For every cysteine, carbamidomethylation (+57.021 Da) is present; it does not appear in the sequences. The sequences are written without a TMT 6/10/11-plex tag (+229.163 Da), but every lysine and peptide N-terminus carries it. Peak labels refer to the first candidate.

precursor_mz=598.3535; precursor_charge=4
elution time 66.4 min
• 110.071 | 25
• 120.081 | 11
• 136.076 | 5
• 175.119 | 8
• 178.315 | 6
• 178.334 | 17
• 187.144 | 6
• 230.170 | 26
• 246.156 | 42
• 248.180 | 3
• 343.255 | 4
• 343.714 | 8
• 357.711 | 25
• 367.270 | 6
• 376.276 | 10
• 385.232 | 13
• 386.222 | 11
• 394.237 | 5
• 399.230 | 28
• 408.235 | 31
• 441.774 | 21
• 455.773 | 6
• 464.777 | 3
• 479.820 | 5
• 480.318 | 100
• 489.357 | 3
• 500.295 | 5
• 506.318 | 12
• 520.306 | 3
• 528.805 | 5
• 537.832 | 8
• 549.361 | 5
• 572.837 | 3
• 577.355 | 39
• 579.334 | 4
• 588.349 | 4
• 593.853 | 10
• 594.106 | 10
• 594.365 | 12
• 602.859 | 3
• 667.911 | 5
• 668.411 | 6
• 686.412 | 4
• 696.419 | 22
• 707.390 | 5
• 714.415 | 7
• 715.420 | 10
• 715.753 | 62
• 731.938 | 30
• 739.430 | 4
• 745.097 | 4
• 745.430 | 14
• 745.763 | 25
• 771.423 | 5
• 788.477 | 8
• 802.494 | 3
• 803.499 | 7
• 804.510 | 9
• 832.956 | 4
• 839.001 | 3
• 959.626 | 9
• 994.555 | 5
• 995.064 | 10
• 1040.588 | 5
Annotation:
376.276 → y1
367.270 → y2++
959.626 → y4
480.318 → y4++
537.832 → y5++
667.911 → y7++
696.419 → y8++
731.938 → y9++
788.477 → y10++
839.001 → y11++
343.255 → b1
506.318 → b2
577.355 → b3
714.415 → b4
357.711 → b4++
408.235 → b5++
464.777 → b6++
500.295 → b7++
528.805 → b8++
399.230 → b5-H2O++
455.773 → b6-H2O++
707.390 → b11-H2O++
549.361 → a3
593.853 → p-H2O++++
594.106 → p-NH3++++
110.071 → Imm-H
120.081 → Imm-F
136.076 → Imm-Y
230.170 → intact tag
668.411 → y7++ isotope
Peptide matches:
1. LYAHTIAGFLDPEKK	99%
Formula: C104[13C]12H183N22[15N]3O28
Monoisotopic mass: 2389.3978 Da
Share of listed intensity explained: 57%
Cleavages seen: 12 of 14
From protein: RNA polymerase II subunit A C-terminal domain phosphatase (CTDP1, Q9Y5B0)
Protein positions: 251-265
Taxon: Homo sapiens
Measured neutral mass: 2389.385 Da
Stretches of unproven order: F9-L10, P12-E13

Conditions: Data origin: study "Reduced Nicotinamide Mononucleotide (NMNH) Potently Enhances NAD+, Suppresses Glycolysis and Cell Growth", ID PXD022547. The biological source of the sample is Homo sapiens. The protease used was trypsin. The spectra come from Orbitrap Fusion Lumos, and fragmentation was by HCD.